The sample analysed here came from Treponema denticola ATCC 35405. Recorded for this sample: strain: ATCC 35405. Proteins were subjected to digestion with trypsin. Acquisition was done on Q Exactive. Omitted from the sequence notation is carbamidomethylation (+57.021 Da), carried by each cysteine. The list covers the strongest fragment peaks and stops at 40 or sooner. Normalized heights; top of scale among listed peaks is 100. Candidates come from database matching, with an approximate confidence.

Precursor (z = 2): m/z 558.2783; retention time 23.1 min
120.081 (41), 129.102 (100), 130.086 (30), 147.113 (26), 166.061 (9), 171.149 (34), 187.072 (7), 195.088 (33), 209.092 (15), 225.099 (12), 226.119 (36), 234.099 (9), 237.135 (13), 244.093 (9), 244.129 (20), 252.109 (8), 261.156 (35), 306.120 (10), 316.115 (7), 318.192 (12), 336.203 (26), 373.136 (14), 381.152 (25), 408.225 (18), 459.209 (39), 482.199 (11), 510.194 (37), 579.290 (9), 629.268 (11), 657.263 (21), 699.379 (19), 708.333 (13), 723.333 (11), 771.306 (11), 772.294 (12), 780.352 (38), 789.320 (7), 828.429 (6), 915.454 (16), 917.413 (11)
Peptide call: VVHGGEEFNK
Assignment confidence: confident, 99%
Alternatives: n/a
Formula: C49H74N14O16; Calculated mass: 1114.5407 Da; Mass error: +1.2 ppm; Backbone bonds with an ion: 7 of 9; Source protein: Acetate kinase (ackA, Q73P66); Position in protein: 92-101; Taxon: Treponema denticola; Stretches of unproven order: G5-E6
Fragment assignments:
imm(F) 120.081
y1-H2O 129.102
y1-NH3 130.086
y1 147.113
a2 171.149
internal GE 187.072
internal HG 195.088
internal VH 237.135
internal GGE 244.093
y2-NH3 244.129
internal HGG 252.109
y2 261.156
internal GEE 316.115
b3-H2O 318.192
b3 336.203
internal GGEE 373.136
internal HGGE 381.152
y3 408.225
y8^2 459.209
b6 579.290
b7 708.333
y6 723.333
y7 780.352
y8 917.413